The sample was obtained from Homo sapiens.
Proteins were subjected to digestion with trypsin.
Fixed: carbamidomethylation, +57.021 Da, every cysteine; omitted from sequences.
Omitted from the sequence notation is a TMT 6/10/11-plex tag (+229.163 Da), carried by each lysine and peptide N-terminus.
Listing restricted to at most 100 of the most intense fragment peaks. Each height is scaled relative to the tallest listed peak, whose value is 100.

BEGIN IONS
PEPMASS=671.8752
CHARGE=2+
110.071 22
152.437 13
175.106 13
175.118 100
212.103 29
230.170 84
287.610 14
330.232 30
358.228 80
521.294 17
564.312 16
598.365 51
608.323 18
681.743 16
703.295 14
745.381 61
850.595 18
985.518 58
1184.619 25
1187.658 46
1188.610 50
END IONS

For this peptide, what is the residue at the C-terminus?
It is arginine (R).

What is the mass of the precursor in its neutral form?
1341.736 Da [(m/z − 1.00728) × 2].

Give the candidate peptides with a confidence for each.
QYSHPNIVR (prob. 0.98)

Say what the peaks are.
110.071  Imm-H
175.118  y1+
212.103  int PN
230.170  cleaved tag
330.232  a1+
358.228  b1+
521.294  b2+
598.365  y5+
608.323  b3+
745.381  b4+
985.518  y8+

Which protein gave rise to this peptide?
Tyrosine-protein kinase Fes/Fps (FES, P07332), residues 613 to 621.

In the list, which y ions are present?
y1, y5 and y8.

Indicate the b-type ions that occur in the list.
b1, b2, b3 and b4.